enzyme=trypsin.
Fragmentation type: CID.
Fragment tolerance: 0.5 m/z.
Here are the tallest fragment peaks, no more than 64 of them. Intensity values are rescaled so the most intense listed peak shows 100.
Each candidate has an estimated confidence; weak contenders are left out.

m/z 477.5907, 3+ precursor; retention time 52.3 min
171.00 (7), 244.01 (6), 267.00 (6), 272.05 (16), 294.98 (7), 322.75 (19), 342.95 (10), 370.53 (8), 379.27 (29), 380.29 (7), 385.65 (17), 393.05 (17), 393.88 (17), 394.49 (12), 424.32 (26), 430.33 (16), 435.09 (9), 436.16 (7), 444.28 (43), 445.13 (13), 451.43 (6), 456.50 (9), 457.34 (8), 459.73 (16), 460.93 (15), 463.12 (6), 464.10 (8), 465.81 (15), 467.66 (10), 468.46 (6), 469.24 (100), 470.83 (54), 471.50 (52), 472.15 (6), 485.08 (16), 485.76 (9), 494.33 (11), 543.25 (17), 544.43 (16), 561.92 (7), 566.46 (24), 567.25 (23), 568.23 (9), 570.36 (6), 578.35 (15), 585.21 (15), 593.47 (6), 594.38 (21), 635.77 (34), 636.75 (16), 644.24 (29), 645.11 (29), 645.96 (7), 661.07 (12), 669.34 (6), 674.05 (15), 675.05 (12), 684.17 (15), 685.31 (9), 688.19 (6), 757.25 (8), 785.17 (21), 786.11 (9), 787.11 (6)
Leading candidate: AAMEN[Deamidated]GVLTVTVPK
Certainty: 0.90
PTMs: deamidation on N5
Formula: C62H107N15O21S
Theoretical neutral mass: 1429.7487 Da
Explained intensity: 30%
Order not shown by the fragments: A1-V7, P13-K14
Assigned peaks: y2 244.01 | y3 342.95 | y4 444.28 | y5 543.25 | y6 644.24 | y6^2 322.75 | y7 757.25 | y7^2 379.27 | b7 674.05 | b10^2 494.33 | b12^2 594.38 | y11-H2O^2 570.36 | y12-H2O^2 635.77 | precursor-H2O^3 471.50 | y4 M+1 445.13